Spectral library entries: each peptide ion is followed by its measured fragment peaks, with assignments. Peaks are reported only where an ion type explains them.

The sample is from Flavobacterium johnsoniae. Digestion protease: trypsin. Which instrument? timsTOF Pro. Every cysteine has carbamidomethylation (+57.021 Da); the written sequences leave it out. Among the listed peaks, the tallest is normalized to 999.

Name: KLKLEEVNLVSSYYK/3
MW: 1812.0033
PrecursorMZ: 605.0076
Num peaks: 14
310.177 82 y(2)
420.767 66 b(7)++
456.244 63 int EVNL
469.278 85 b(8)-NH3++
560.268 72 y(4)
583.854 88 b(10)++
612.407 151 b(5)
647.302 999 y(5)
741.447 178 b(6)
746.370 400 y(6)
840.517 151 b(7)
859.460 296 y(7)
954.562 377 b(8)
973.502 193 y(8)
Probability correct: 0.99

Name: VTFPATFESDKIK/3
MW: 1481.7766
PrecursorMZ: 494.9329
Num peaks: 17
260.198 52 y(2)
330.182 174 b(3)-H2O
417.215 70 int TFPA
479.180 35 int FESD
498.279 36 b(5)-H2O
546.259 87 int PATFE
559.293 101 y(10)-H2O++
559.791 132 y(10)-NH3++
590.344 288 y(5)
599.309 64 b(6)-H2O
632.836 38 y(11)-H2O++
641.833 298 y(11)++
719.390 408 y(6)
866.471 107 y(7)
967.513 287 y(8)
1038.548 157 y(9)
1135.599 999 y(10)
Probability correct: 0.99

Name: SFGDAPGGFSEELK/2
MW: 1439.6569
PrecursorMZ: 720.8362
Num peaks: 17
207.111 101 a(2)
389.149 62 b(4)-H2O
407.158 99 b(4)
450.197 102 a(5)
460.182 156 b(5)-H2O
478.195 353 b(5)
482.249 74 y(9)++
518.284 80 y(4)
603.787 60 y(12)++
605.318 109 y(5)
711.833 65 precursor-H2O++
752.377 82 y(6)
866.428 282 y(8)
945.466 81 y(9)-H2O
963.479 999 y(9)
1206.560 626 y(12)
1440.664 401 precursor
Probability correct: 0.99

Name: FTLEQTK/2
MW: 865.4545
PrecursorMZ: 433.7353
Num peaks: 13
231.116 61 b(2)-H2O
248.159 84 y(2)
249.121 58 b(2)
358.206 64 y(3)-H2O
359.193 161 y(3)-NH3
371.194 61 int LEQ
376.218 172 y(3)
487.254 147 y(4)-H2O
505.261 319 y(4)
600.330 116 y(5)-H2O
618.348 999 y(5)
701.379 65 y(6)-H2O
719.395 738 y(6)
Probability correct: 0.99